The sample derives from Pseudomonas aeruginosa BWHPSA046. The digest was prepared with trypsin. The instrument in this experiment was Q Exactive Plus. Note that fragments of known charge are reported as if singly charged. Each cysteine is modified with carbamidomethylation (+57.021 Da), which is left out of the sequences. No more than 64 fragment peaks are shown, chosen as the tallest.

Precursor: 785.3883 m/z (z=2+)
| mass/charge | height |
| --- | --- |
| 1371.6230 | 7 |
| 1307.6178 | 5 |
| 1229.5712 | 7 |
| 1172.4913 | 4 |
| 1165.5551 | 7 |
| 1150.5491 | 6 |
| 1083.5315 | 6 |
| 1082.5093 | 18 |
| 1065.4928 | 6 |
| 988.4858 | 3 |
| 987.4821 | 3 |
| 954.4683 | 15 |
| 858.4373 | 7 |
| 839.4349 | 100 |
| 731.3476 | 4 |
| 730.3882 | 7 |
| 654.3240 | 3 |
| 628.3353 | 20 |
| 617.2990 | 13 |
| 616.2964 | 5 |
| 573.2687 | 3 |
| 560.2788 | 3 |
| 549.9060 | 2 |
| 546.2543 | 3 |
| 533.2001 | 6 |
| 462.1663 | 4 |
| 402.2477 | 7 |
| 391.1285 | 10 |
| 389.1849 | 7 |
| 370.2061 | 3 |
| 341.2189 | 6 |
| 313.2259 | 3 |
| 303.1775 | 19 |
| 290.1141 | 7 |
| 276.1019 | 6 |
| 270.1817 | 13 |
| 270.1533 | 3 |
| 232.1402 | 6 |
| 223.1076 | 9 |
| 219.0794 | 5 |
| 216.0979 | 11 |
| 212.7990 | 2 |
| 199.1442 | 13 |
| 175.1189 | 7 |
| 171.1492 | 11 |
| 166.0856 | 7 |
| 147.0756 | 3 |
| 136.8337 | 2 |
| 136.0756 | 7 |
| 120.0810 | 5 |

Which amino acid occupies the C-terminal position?
R, that is, arginine.

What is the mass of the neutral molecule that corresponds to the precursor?
Result 1568.762 Da; calc: (m/z − 1.00728) × 2.

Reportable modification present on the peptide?
Yes. Reportable: oxidation on M5.

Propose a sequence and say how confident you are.
  VVAAM(+15.99)QDPNPEVAGR, 99%

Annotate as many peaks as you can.
a2 at 171.1492; y1 at 175.1189; b2 at 199.1442; int. AM(+15.99) at 219.0794; y2 at 232.1402; b3 at 270.1817; int. M(+15.99)Q at 276.1019; y3 at 303.1775; a4 at 313.2259; b4 at 341.2189; int. VAAM(+15.99) at 389.1849; int. M(+15.99)QD at 391.1285; y4 at 402.2477; int. AM(+15.99)QD at 462.1663; y6 at 628.3353; b7 at 731.3476; y8 at 839.4349; y9 at 954.4683; y10-17 at 1065.4928; y10 at 1082.5093; y11-64 at 1165.5551; y11 at 1229.5712; y13 at 1371.6230

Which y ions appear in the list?
y1, y2, y3, y4, y6, y8, y9, y10, y11 and y13.